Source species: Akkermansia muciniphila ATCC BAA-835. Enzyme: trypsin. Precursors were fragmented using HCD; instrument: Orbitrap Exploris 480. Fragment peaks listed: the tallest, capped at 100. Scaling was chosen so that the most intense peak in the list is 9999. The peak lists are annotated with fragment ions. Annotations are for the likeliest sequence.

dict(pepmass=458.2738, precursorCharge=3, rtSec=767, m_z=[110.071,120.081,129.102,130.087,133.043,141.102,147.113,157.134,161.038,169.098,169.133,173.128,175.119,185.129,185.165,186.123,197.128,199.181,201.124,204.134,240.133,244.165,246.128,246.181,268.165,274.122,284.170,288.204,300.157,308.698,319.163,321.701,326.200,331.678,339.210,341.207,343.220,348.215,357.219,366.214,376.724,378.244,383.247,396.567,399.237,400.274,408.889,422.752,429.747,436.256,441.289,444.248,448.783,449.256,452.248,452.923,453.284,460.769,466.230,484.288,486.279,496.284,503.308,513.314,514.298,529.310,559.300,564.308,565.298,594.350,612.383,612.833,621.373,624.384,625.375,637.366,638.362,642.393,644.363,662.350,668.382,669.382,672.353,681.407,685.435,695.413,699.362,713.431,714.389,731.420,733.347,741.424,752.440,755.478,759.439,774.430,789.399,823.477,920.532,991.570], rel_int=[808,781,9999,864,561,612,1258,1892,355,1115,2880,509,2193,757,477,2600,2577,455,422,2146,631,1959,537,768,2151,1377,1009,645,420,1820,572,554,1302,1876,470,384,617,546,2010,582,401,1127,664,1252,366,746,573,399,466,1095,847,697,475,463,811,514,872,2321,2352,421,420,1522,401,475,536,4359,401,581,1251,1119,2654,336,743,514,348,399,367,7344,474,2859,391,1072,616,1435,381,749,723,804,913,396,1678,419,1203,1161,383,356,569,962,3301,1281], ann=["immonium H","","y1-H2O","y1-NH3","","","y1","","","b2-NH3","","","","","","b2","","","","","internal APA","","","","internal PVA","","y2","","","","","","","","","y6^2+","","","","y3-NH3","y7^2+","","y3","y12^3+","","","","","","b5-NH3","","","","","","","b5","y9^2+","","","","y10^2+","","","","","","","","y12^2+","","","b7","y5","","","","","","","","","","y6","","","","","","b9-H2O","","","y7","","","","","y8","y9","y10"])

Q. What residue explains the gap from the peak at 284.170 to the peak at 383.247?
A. The two peaks differ by 99.077; this matches valine (V), residue mass 99.068.

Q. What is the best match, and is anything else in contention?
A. GKPVAPAAGQLVHK, 0.99